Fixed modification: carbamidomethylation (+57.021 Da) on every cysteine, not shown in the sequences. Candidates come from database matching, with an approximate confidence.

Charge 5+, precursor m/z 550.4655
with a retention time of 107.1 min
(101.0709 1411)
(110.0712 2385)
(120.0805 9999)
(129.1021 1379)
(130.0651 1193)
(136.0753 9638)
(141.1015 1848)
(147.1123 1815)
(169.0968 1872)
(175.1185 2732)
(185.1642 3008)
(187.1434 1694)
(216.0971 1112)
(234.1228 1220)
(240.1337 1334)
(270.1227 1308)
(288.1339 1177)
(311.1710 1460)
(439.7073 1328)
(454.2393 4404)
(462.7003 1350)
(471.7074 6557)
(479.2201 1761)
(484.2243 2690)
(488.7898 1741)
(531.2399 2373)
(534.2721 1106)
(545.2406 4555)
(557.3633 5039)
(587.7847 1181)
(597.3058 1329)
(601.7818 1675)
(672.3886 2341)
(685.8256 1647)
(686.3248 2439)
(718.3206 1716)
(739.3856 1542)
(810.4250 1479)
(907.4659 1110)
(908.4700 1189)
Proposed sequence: RM(+15.99)ADHLSDFLYSQNFPAAAIHGDR
Estimated confidence: 0.90
Modifications: oxidation on M2
Monoisotopic mass: 2747.2874 Da
Cleavages seen: 9 of 23
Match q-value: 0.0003
From protein: RNA helicase (DASC09_000610, A0AAV5QD93)
Position in protein: 428-451
Stretches of unproven order: R1-D8, Y11-F15, H21-D23
Assigned peaks:
immonium F: 120.0805
immonium Y: 136.0753
b8^2+: 471.7074
b9^2+: 545.2406
y9^2+: 454.2393
y1: 175.1185
y4: 484.2243
immonium H: 110.0712
internal-PA: 169.0968
internal-PA-CO: 141.1015
b12-NH3^2+: 718.3206
b10^2+: 601.7818
y7: 739.3856
y8: 810.4250
internal-PAAA: 311.1710
immonium Q: 101.0709
b8-H2O^2+: 462.7003
internal-PAA: 240.1337
y5: 597.3058
y9 isotope: 908.4700
internal-SQ: 216.0971
y9: 907.4659

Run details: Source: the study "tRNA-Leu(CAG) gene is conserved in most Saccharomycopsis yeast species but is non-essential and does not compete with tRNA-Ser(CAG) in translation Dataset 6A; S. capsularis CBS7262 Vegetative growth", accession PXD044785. Species of origin: Saccharomycopsis capsularis. Recorded for this sample: strain: CBS7262; material: cells; time: vegetative growth, 3 days; medium: YPD agar. Protease used: trypsin. Acquisition: HCD on Q Exactive.